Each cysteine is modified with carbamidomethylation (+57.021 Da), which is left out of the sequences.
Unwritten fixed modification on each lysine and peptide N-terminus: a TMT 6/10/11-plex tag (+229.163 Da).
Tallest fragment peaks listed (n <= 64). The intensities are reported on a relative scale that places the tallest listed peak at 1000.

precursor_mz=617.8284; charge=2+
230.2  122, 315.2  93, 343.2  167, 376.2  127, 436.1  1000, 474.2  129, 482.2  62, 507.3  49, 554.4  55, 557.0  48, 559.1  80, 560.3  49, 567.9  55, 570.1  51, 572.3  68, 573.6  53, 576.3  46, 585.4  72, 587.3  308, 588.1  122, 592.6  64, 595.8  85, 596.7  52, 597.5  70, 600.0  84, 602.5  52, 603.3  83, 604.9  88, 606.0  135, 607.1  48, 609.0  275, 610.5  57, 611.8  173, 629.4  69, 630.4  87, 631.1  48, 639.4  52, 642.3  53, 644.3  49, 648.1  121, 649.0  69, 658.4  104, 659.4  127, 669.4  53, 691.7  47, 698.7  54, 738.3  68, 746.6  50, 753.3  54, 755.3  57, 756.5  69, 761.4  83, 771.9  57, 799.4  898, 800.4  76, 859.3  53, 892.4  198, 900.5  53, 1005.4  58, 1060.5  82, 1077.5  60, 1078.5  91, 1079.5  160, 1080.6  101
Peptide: LMLPDTCR
Conf.: confident, 99%
Modifications: only the fixed ones
Formula: C49[13C]4H92N13[15N]O15S2
Monoisotopic mass: 1233.6413 Da
Cleavages seen: 6 of 7
From protein: AP-3 complex subunit beta-2 (AP3B2, Q13367)
Organism: Homo sapiens
Neutral mass: 1233.642 Da
Order not shown by the fragments: P4-D5
Peak labels: 315.2 (a1) | 343.2 (b1) | 436.1 (y3) | 474.2 (b2) | 587.3 (b3) | 588.1 (b3 iso1) | 609.0 (precursor-H2O++) | 631.1 (y5-NH3) | 648.1 (y5) | 761.4 (y6) | 799.4 (b5) | 800.4 (b5 iso1) | 892.4 (y7) | 900.5 (b6) | 1060.5 (b7)

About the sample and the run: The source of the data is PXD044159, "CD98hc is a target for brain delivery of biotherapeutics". The sample was obtained from Homo sapiens. Proteolysis was carried out with trypsin. Instrument used: Orbitrap Fusion. Fragmentation used: CID. Fragment tolerance: 0.5 m/z.